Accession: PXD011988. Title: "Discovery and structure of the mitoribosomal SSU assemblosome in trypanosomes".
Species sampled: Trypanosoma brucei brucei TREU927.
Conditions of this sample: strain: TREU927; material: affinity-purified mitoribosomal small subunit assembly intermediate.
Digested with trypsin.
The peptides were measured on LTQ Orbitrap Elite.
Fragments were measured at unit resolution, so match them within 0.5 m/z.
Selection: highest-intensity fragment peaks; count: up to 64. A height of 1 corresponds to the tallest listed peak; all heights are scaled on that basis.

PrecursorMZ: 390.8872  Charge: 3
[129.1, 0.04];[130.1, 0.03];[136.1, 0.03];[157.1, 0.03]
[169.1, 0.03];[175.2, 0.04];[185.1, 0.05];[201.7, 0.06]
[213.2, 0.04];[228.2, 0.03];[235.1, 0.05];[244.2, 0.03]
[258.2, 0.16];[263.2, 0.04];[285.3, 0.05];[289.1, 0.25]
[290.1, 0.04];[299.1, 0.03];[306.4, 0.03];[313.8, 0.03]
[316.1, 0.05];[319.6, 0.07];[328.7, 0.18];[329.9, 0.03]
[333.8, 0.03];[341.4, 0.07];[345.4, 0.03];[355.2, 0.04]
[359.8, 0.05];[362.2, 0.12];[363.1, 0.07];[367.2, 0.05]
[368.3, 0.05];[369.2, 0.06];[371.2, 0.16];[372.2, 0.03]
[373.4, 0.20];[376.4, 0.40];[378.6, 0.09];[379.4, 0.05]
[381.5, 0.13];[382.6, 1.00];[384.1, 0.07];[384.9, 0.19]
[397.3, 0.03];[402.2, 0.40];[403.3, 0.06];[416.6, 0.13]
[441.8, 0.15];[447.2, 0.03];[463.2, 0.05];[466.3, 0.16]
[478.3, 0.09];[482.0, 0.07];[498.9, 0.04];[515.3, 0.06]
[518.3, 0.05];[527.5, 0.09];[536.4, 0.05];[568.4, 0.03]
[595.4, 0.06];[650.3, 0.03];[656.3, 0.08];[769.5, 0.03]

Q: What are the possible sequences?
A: VKDEPSLINR (confidence 99%)

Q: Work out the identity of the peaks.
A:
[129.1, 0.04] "unassigned";[130.1, 0.03] "unassigned";[136.1, 0.03] "unassigned";[157.1, 0.03] "unassigned"
[169.1, 0.03] "unassigned";[175.2, 0.04] "y(1)";[185.1, 0.05] "unassigned";[201.7, 0.06] "unassigned"
[213.2, 0.04] "unassigned";[228.2, 0.03] "b(2)";[235.1, 0.05] "unassigned";[244.2, 0.03] "unassigned"
[258.2, 0.16] "y(4)^2+";[263.2, 0.04] "unassigned";[285.3, 0.05] "unassigned";[289.1, 0.25] "y(2)"
[290.1, 0.04] "unassigned";[299.1, 0.03] "unassigned";[306.4, 0.03] "unassigned";[313.8, 0.03] "unassigned"
[316.1, 0.05] "unassigned";[319.6, 0.07] "unassigned";[328.7, 0.18] "b(6)^2+";[329.9, 0.03] "unassigned"
[333.8, 0.03] "unassigned";[341.4, 0.07] "unassigned";[345.4, 0.03] "unassigned";[355.2, 0.04] "unassigned"
[359.8, 0.05] "unassigned";[362.2, 0.12] "unassigned";[363.1, 0.07] "unassigned";[367.2, 0.05] "unassigned"
[368.3, 0.05] "unassigned";[369.2, 0.06] "unassigned";[371.2, 0.16] "unassigned";[372.2, 0.03] "unassigned"
[373.4, 0.20] "unassigned";[376.4, 0.40] "b(7)-H2O^2+";[378.6, 0.09] "unassigned";[379.4, 0.05] "unassigned"
[381.5, 0.13] "unassigned";[382.6, 1.00] "unassigned";[384.1, 0.07] "unassigned";[384.9, 0.19] "unassigned"
[397.3, 0.03] "unassigned";[402.2, 0.40] "y(3)";[403.3, 0.06] "y(3) isotope";[416.6, 0.13] "unassigned"
[441.8, 0.15] "b(8)^2+";[447.2, 0.03] "unassigned";[463.2, 0.05] "unassigned";[466.3, 0.16] "unassigned"
[478.3, 0.09] "unassigned";[482.0, 0.07] "unassigned";[498.9, 0.04] "unassigned";[515.3, 0.06] "y(4)"
[518.3, 0.05] "unassigned";[527.5, 0.09] "y(9)-H2O^2+";[536.4, 0.05] "unassigned";[568.4, 0.03] "unassigned"
[595.4, 0.06] "unassigned";[650.3, 0.03] "unassigned";[656.3, 0.08] "b(6)";[769.5, 0.03] "b(7)"

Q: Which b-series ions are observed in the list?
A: b2, b6, b7 and b8.